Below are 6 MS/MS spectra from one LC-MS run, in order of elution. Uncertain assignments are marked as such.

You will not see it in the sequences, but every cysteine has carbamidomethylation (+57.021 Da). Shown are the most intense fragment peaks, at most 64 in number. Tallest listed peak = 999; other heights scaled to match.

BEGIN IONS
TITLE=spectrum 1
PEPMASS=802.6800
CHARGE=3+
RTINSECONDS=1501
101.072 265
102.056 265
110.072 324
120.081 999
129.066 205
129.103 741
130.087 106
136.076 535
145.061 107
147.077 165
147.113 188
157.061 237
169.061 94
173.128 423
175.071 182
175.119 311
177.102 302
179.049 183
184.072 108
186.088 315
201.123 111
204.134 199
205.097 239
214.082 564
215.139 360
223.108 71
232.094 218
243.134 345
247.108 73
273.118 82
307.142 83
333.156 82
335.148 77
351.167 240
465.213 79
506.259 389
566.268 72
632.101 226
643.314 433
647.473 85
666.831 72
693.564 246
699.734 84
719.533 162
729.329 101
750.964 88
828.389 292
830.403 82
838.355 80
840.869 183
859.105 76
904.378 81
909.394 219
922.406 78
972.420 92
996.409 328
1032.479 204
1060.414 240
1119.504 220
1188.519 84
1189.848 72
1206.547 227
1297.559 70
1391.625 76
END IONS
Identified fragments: {"y1 +K": 147.113, "y2 +G": 204.134, "y6": 506.259, "y7 +H": 643.314, "y9 +GQ": 828.389, "y11 +GF": 1032.479, "y12 +S": 1119.504, "y13 +S": 1206.547, "y15 +GQ": 1391.625, "b2 +SS": 175.071, "b3 +G": 232.094, "y1-H2O": 129.103, "y1-NH3": 130.087, "y13-H2O": 1188.519, "b2-H2O": 157.061, "b3-H2O": 214.082, "a2": 147.077, "int(SG)": 145.061, "int(GF-CO)": 177.102, "int(GQ)": 186.088, "int(GF)": 205.097, "int(SGQ)": 273.118, "int(FGQ)": 333.156, "Q immonium": 101.072, "H immonium": 110.072, "F immonium": 120.081, "Y immonium": 136.076}
ID: SSGFGQYGSGSGQSSGFGQHGSGTGK
Est. probability: 0.90

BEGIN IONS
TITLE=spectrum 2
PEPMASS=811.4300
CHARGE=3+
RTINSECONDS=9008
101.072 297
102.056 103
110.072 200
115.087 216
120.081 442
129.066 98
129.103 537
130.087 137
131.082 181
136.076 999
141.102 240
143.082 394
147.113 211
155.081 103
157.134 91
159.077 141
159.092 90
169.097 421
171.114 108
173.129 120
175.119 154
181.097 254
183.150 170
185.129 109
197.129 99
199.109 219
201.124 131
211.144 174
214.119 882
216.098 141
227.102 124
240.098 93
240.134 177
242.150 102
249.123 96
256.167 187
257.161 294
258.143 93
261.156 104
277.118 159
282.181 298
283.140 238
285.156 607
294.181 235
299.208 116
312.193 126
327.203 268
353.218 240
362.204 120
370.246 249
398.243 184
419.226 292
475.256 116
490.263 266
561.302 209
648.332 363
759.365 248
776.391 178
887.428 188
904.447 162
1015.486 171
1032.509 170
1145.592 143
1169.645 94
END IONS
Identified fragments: {"y1 +K": 147.113, "y3 +SQ": 362.204, "y4 +G": 419.226, "y5 +A": 490.263, "y6 +A": 561.302, "y7 +S": 648.332, "y8 +Q": 776.391, "y9 +Q": 904.447, "y10 +Q": 1032.509, "y11 +L": 1145.592, "b2 +AA": 143.082, "b3 +A": 214.119, "b4 +A": 285.156, "b5 +L": 398.243, "y1-H2O": 129.103, "y1-NH3": 130.087, "y2-H2O": 257.161, "y2-NH3": 258.143, "y8-NH3": 759.365, "y9-NH3": 887.428, "y10-NH3": 1015.486, "a2": 115.087, "a5": 370.246, "int(AG)": 129.066, "int(SA-CO)": 131.082, "int(AL-CO)": 157.134, "int(SA)": 159.077, "int(PT-CO)": 171.114, "int(SL-CO)": 173.129, "int(PT-H2O)": 181.097, "int(LP-CO)": 183.150, "int(AL)": 185.129, "int(PT)": 199.109, "int(SL)": 201.124, "int(LP)": 211.144, "int(SQ)": 216.098, "int(LQ)": 242.150, "int(AAL)": 256.167, "int(ALP)": 282.181, "int(LPT-H2O)": 294.181, "int(LPT)": 312.193, "int(AAAL)": 327.203, "int(AALP)": 353.218, "int(PTLY)": 475.256, "Q immonium": 101.072, "Y immonium": 136.076}
ID: AAAALPTLYSQSLLQQQSAAGSQK
Est. probability: 0.99

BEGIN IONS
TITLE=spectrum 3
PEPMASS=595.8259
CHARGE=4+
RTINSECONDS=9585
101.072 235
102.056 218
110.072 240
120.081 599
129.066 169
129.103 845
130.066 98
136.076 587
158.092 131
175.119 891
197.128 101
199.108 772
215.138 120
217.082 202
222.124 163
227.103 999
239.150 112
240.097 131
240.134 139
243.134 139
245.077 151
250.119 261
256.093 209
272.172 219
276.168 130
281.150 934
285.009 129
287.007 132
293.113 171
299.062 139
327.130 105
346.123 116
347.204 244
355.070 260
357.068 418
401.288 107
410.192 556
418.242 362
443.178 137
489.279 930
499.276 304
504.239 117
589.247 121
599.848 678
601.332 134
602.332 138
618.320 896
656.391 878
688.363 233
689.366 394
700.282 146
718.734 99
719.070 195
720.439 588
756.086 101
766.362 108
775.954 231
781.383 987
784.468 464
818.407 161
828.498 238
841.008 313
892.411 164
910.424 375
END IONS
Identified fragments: {"y1 +R": 175.119, "y3 +LL": 401.288, "y10 2+": 599.848, "y11 2+ +L": 656.391, "y12 2+ +K": 720.439, "y13 2+ +Q": 784.468, "y14 2+ +L": 841.008, "y18 3+": 718.734, "b2 +PE": 227.103, "b4 +TD": 443.178, "b6 +EQ": 700.282, "y1-NH3": 158.092, "y13-NH3 2+": 775.954, "a2": 199.108, "int(ETD)": 346.123, "Q immonium": 101.072, "E immonium": 102.056, "y18 3+ isotope": 719.070}
ID: PETDEQLQKLGVQVREELLR
Est. probability: 0.90

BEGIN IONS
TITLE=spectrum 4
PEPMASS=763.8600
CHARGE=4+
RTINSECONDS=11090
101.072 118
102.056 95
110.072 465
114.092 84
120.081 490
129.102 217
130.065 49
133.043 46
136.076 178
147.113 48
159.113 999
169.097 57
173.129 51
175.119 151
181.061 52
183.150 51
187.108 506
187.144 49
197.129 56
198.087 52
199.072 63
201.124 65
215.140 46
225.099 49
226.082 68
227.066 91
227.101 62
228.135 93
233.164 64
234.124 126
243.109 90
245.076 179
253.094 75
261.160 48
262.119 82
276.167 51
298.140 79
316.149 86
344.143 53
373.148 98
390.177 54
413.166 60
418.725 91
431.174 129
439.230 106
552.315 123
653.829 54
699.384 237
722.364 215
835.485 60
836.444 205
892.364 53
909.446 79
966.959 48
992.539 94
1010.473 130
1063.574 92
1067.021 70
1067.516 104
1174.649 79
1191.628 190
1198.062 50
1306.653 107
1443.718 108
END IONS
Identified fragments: {"y1 +R": 175.119, "y2 +T": 276.167, "y3 +Y": 439.230, "y4 +I": 552.315, "y5 +F": 699.384, "y6 +H": 836.444, "y6 2+": 418.725, "y8 +GV": 992.539, "y9 +A": 1063.574, "y11 +GA": 1191.628, "y12 +D": 1306.653, "y12 2+": 653.829, "y13 +H": 1443.718, "y13 2+": 722.364, "y16 2+ +CTI": 909.446, "y17 2+ +D": 966.959, "y18 2+ +S": 1010.473, "y19 2+ +L": 1067.021, "y21 2+ +N(deam)F": 1198.062, "b2 +SV": 187.108, "b3 +E": 316.149, "b4 +D": 431.174, "b2-H2O": 169.097, "b3-H2O": 298.140, "b4-H2O": 413.166, "a2": 159.113, "int(LS-CO)": 173.129, "int(TI-CO)": 187.144, "int(TI-H2O)": 197.129, "int(LS)": 201.124, "int(TI)": 215.140, "int(HD-CO)": 225.099, "int(ED-H2O)": 227.066, "int(VQ)": 228.135, "int(FL-CO)": 233.164, "int(ED)": 245.076, "int(HD)": 253.094, "int(FL)": 261.160, "int(VED)": 344.143, "Q immonium": 101.072, "E immonium": 102.056, "H immonium": 110.072, "F immonium": 120.081, "C(cam) immonium": 133.043, "Y immonium": 136.076, "y19 2+ isotope": 1067.516}
ID: SVEDVQN(deam)FLSDCTIHDGAAGVHFIYTR
Est. probability: 0.80
Close rivals: SVEDVQNFLSDCTIHDGAAGVHFIYTR with an M+1 precursor (0.10); SVEDVQ(deam)NFLSDCTIHDGAAGVHFIYTR (0.05)

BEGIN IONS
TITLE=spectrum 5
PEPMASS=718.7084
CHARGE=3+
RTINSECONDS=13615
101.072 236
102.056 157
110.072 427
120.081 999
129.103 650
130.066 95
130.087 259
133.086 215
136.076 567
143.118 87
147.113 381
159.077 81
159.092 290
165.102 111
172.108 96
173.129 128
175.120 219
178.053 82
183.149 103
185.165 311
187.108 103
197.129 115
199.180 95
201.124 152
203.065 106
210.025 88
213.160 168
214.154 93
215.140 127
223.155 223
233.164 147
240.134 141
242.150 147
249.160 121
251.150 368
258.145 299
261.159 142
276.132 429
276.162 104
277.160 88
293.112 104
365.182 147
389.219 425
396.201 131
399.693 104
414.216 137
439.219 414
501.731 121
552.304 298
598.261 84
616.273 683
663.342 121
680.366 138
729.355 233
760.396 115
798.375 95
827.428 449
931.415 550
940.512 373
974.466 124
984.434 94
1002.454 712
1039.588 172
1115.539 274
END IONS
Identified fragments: {"y1 +K": 147.113, "y3 +YE": 439.219, "y4 +L": 552.304, "y5 +Q": 680.366, "y6 +F": 827.428, "y7 +I": 940.512, "y8 +V": 1039.588, "b2 +HL": 251.150, "b3 +Y": 414.216, "b5 +SD": 616.273, "b6 +L": 729.355, "b6 2+": 365.182, "b8 +SD": 931.415, "b9 +A": 1002.454, "b9 2+": 501.731, "b10 +L": 1115.539, "y1-H2O": 129.103, "y1-NH3": 130.087, "y2-H2O": 258.145, "y2-NH3 2+": 130.066, "y5-NH3": 663.342, "b3-H2O": 396.201, "b5-H2O": 598.261, "b7-H2O": 798.375, "b7-H2O 2+": 399.693, "b9-H2O": 984.434, "a2": 223.155, "int(LS-CO)": 173.129, "int(LV-CO)": 185.165, "int(LS)": 201.124, "int(SD)": 203.065, "int(LV)": 213.160, "int(QL-CO)": 214.154, "int(IF-CO)": 233.164, "int(QL)": 242.150, "int(IF)": 261.159, "int(FQ)": 276.132, "int(YE)": 293.112, "int(IFQ)": 389.219, "Q immonium": 101.072, "E immonium": 102.056, "H immonium": 110.072, "F immonium": 120.081, "Y immonium": 136.076}
ID: HLYSDLSDALVIFQLYEK
Est. probability: 0.99

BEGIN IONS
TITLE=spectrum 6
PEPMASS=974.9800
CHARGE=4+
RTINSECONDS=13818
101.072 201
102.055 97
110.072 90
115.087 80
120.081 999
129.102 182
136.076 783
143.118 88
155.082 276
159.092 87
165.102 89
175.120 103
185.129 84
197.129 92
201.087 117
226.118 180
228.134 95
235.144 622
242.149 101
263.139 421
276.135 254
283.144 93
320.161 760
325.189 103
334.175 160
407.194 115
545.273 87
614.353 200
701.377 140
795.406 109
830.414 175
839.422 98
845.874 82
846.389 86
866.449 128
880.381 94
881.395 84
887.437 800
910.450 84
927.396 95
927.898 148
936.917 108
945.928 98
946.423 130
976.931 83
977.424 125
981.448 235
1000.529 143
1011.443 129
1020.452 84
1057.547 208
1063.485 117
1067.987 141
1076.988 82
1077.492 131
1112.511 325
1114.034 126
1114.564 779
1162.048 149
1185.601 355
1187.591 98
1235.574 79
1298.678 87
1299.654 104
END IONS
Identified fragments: {"y3 +PGF": 320.161, "y5 +PQ": 545.273, "y6 +R": 701.377, "y7 +E": 830.414, "y8 +G": 887.437, "y9 +I": 1000.529, "y10 +G": 1057.547, "y11 +G": 1114.564, "y12 +A": 1185.601, "y13 +L": 1298.678, "b2 +VY": 263.139, "b3 +A": 334.175, "b17 2+": 927.396, "b18 2+ +V": 976.931, "b19 2+ +S": 1020.452, "b20 2+ +L": 1076.988, "b21 2+ +A": 1112.511, "b22 2+ +V": 1162.048, "b23 2+ +F": 1235.574, "y7-NH3 2+": 407.194, "b19-H2O 2+": 1011.443, "b20-H2O 2+": 1067.987, "a2": 235.144, "int(PG)": 155.082, "int(LA)": 185.129, "int(AE)": 201.087, "int(PQ)": 226.118, "int(GGI)": 228.134, "int(QL)": 242.149, "int(FQ)": 276.135, "Q immonium": 101.072, "E immonium": 102.055, "H immonium": 110.072, "F immonium": 120.081, "Y immonium": 136.076, "b17 2+ isotope": 927.898, "b18 2+ isotope": 977.424, "b20 2+ isotope": 1077.492}
ID: VYAEADSQESADHLAHEVSLAVFQLAGGIGERPQPGF with an M+1 precursor
Est. probability: 0.90

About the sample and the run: Sample organism: Homo sapiens. Sample details: material: peripheral blood mononuclear cells; treatment: inflammatory stimulation plus dexamethasone; extract: cytoplasmic proteins. These are HCD spectra.